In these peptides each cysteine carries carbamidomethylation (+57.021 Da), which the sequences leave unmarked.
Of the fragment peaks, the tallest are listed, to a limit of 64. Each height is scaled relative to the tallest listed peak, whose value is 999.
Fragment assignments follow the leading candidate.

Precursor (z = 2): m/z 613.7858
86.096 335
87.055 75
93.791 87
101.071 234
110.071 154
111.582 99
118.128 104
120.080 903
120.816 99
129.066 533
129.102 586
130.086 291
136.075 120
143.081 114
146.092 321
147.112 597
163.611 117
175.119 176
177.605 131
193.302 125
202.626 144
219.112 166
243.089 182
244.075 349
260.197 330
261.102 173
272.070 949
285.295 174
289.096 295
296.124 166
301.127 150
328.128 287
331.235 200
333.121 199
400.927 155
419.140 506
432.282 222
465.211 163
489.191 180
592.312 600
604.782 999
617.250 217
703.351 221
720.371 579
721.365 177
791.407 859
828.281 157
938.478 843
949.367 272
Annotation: 86.096 imm. L/I, 101.071 a1, 120.080 imm. F, 129.102 y1-H2O, 130.086 y1-NH3, 147.112 y1, 219.112 int. FA, 260.197 y2, 261.102 a2, 272.070 b2-NH3, 289.096 b2, 331.235 y3, 333.121 int. CTA, 419.140 b3-NH3, 432.282 y4, 489.191 b4-H2O, 592.312 y5, 604.782 prec-H2O^2, 617.250 b5-H2O, 720.371 y6, 791.407 y7, 938.478 y8, 949.367 b8-H2O
Top hit: QCFAQCTALK (firm)
Formula: C51H83N15O16S2
Calculated mass: 1225.5584 Da
Mass error: -1.1 ppm
Explained intensity: 70%
Cleavages seen: 8 of 9
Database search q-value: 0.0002
From protein: Uncharacterized protein (CUB97_08005, A0A2D3M5J7)
Measured neutral mass: 1225.557 Da
Order not shown by the fragments: Q1-C2

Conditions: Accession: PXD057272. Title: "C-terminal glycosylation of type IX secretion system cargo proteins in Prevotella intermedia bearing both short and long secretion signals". The sample comes from Prevotella intermedia ATCC 25611 = DSM 20706. Recorded for this sample: strain: ATCC 25611; medium: brain-heart infusion and tryptic soy broth with hemin, vitamin K and cysteine; time: 24 h growth. Cleaved with trypsin. Recorded on Orbitrap Fusion Lumos.